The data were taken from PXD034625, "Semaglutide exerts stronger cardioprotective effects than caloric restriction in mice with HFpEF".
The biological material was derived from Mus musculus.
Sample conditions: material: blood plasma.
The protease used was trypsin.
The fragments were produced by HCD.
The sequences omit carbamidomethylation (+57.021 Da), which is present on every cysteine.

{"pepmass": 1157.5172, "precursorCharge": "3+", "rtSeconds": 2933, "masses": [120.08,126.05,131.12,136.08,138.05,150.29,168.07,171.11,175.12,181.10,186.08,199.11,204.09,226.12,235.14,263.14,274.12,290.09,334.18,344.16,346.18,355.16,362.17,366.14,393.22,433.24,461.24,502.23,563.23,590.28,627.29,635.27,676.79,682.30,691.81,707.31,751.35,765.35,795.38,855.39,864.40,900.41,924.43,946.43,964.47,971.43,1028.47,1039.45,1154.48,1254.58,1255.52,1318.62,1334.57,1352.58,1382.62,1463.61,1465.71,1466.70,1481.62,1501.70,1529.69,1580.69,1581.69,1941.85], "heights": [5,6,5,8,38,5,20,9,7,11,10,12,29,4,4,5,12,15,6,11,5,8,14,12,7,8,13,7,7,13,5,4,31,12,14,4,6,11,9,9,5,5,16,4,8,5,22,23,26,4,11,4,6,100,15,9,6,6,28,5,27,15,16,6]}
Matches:
* LCM(+15.99)AALSHQPQEFPTYVEPTN(+0.98)DEICEAFR 99%
Chemical formula: C150H224N38O51S3
Intensity explained: 76%
Backbone bonds with an ion: 19 of 28
Organism: Mus musculus
Neutral mass: 3469.530 Da
Order not shown by the fragments: L1-C2, M3-A5, L6-H8, P10-Q11, P14-T15, C25-E26, A27-F28
Marked peaks:
m/z 120.08: F immonium
m/z 136.08: Y immonium
m/z 171.11: int(PT-28)
m/z 175.12: y1
m/z 181.10: int(PT-18)
m/z 199.11: int(PT)
m/z 226.12: int(QP)
m/z 235.14: int(YV-28)
m/z 263.14: int(YV)
m/z 274.12: b2
m/z 344.16: int(PTY-18)
m/z 346.18: int(FPT)
m/z 355.16: int(PQE)
m/z 362.17: int(PTY)
m/z 393.22: y3
m/z 461.24: int(PTYV)
m/z 502.23: int(PQEF)
m/z 563.23: b5
m/z 590.28: int(PTYVE)
m/z 627.29: b11^2+
m/z 676.79: y11^2+
m/z 682.30: y5
m/z 691.81: b12^2+
m/z 765.35: b13^2+
m/z 795.38: y6
m/z 855.39: b15-18^2+
m/z 864.40: b15^2+
m/z 900.41: b8
m/z 924.43: y7
m/z 964.47: b9-64
m/z 971.43: y16^2+
m/z 1028.47: b9
m/z 1039.45: y8
m/z 1154.48: y9
m/z 1255.52: y10
m/z 1318.62: b12-64
m/z 1334.57: y11-18
m/z 1352.58: y11
m/z 1382.62: b12
m/z 1463.61: y12-18
m/z 1481.62: y12
m/z 1501.70: a13
m/z 1529.69: b13
m/z 1580.69: y13
m/z 1581.69: y13 isotope
m/z 1941.85: y16